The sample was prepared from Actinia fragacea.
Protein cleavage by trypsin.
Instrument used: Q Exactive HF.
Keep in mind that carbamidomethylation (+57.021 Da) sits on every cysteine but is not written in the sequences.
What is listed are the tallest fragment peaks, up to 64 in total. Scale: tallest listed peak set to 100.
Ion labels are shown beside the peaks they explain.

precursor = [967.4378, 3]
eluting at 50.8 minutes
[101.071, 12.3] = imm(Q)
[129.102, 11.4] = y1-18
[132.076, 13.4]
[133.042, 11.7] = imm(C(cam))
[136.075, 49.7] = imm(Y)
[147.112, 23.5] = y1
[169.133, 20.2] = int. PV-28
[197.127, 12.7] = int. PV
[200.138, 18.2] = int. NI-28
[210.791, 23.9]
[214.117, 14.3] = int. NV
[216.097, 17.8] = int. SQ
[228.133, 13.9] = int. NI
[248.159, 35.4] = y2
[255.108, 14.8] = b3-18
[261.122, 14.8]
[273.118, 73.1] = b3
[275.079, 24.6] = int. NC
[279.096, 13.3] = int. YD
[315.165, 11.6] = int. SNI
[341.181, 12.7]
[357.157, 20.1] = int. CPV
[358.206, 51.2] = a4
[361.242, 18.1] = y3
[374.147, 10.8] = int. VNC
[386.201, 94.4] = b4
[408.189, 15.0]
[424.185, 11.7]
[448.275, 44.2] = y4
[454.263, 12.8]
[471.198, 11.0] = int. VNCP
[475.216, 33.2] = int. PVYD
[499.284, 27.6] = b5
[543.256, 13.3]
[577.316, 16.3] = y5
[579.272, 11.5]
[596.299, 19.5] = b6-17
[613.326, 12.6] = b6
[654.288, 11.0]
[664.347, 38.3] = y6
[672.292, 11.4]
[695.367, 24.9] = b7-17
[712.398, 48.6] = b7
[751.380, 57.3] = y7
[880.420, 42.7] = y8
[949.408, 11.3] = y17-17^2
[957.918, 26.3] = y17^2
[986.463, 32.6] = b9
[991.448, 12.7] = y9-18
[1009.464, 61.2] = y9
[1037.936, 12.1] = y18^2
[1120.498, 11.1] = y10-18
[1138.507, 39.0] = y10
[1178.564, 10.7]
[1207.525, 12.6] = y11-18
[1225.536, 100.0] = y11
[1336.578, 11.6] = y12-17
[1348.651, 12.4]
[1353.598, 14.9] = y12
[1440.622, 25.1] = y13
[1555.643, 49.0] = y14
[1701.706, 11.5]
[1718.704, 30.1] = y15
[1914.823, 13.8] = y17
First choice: ASNIINVNCPVYDSQSEEESSESLTK
Confidence in the match: 99%
Other candidates: none found
Molecular formula: C119H190N32O50S
Mass error: -3.9 ppm
Matched intensity: 88%
Protein match: Core histone macro-H2A.1-like (LOC116294174, A0A6P8HPR2)
Position in protein: 270-295
Precursor neutral mass: 2899.292 Da